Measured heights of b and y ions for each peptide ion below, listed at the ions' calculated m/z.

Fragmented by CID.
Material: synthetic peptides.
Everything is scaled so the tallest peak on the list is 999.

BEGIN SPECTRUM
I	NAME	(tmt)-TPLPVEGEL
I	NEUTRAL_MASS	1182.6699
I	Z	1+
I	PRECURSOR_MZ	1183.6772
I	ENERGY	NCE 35
331.218|40 b1
428.271|10 b2
447.209|30 y4
541.355|709 b3
638.407|40 b4
643.330|769 y6
737.476|390 b5
756.414|40 y7
853.467|709 y8
866.518|999 b6
923.540|190 b7
1052.583|949 b8
END SPECTRUM

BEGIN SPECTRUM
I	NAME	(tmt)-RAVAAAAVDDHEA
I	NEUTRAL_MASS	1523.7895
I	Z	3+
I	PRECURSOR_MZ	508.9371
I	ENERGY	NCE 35
356.156|35 y3
385.248|35 b6++
420.766|123 b7++
470.301|245 b8++
471.183|228 y4
485.217|193 y10++
527.814|789 b9++
585.327|999 b10++
586.210|140 y5
653.857|263 b11++
685.279|35 y6
756.316|18 y7
END SPECTRUM

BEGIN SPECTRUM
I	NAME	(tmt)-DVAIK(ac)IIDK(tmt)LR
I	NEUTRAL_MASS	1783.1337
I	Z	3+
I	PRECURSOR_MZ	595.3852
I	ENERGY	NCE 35
175.119|50 y1
288.203|30 y2
323.234|999 y3++
345.197|150 b1
380.748|50 y4++
399.750|120 b5++
437.290|40 y5++
444.266|100 b2
456.292|20 b6++
493.832|60 y6++
512.834|20 b7++
515.303|210 b3
570.347|30 b8++
578.884|80 y7++
628.387|290 b4
635.426|80 y8++
645.461|549 y3
670.945|200 y9++
720.479|330 y10++
748.976|270 b9++
760.488|130 y4
798.492|310 b5
805.518|250 b10++
873.572|120 y5
911.576|160 b6
986.656|80 y6
1024.660|40 b7
1139.687|290 b8
1156.761|40 y7
END SPECTRUM

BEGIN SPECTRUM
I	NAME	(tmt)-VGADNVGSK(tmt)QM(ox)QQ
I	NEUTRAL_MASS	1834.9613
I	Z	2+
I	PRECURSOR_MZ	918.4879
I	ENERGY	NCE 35
457.297|62 b3
572.324|999 b4
686.367|125 b5
707.906|125 b10++
781.424|62 b11++
785.435|125 b6
845.453|500 b12++
1051.540|125 y7
1264.652|562 y9
1507.737|62 y12
END SPECTRUM

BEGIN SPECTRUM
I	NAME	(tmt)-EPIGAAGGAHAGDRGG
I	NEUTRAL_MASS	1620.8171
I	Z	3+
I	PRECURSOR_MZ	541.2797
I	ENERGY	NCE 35
231.109|10 y5++
266.627|30 y6++
289.162|250 y3
335.157|999 y7++
359.213|290 b1
370.675|130 y8++
399.186|210 y9++
404.189|70 y4
427.697|569 y10++
456.266|80 b2
461.210|959 y5
463.215|380 y11++
498.734|100 y12++
527.245|70 y13++
545.796|629 b10++
569.350|200 b3
581.314|579 b11++
583.787|20 y14++
609.825|110 b12++
626.371|609 b4
632.313|529 y15++
667.339|450 b13++
669.306|919 y7
697.408|839 b5
740.343|170 y8
768.445|310 b6
797.365|200 y9
825.467|170 b7
854.386|430 y10
882.488|260 b8
925.423|160 y11
953.525|779 b9
996.461|10 y12
1053.482|50 y13
END SPECTRUM

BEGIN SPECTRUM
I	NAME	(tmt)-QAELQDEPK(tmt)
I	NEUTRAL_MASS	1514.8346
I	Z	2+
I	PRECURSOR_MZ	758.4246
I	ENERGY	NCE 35
358.229|115 b1
359.203|34 y4++
376.276|253 y1
429.266|172 b2
473.328|620 y2
479.774|46 y6++
544.295|34 y7++
558.308|195 b3
579.814|11 y8++
602.371|471 y3
671.393|264 b4
717.398|172 y4
799.451|126 b5
845.457|69 y5
914.478|999 b6
958.541|138 y6
1043.521|368 b7
1087.583|57 y7
1140.573|46 b8
1158.620|184 y8
END SPECTRUM